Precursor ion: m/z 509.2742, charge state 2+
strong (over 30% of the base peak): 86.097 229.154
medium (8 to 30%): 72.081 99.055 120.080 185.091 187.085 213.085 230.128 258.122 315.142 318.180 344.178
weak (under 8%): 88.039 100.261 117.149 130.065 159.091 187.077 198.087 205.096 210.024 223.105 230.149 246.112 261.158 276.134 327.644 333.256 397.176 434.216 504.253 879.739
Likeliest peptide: AWGFLVDPL
Match confidence: confident
Molecular formula: C51H72N10O12
Monoisotopic mass: 1016.5331 Da
Mass error: +0.7 ppm
Matched intensity: 79%
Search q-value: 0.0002
Source protein: THIF-type NAD/FAD binding fold domain-containing protein (PTTT1_LOCUS36280, A0A8J9SC52)
Order taken from the database: A1-W2, F4-V6, P8-L9
Peak labels: 229.154 is y2, 344.178 is y3, 258.122 is b2, 315.142 is b3, 230.128 is a2, 185.091 is int. DP-CO, 205.096 is int. GF, 213.085 is int. DP, 261.158 is int. FL, 318.180 is int. GFL, 72.081 is V immonium, 86.097 is L/I immonium, 88.039 is D immonium, 120.080 is F immonium, 159.091 is W immonium

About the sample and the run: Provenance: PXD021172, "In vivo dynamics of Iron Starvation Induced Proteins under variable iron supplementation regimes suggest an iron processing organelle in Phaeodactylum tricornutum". Organism(s): Phaeodactylum tricornutum. Experimental condition: material: cells. The proteins underwent trypsin digestion. The peptides were measured on Q Exactive Plus.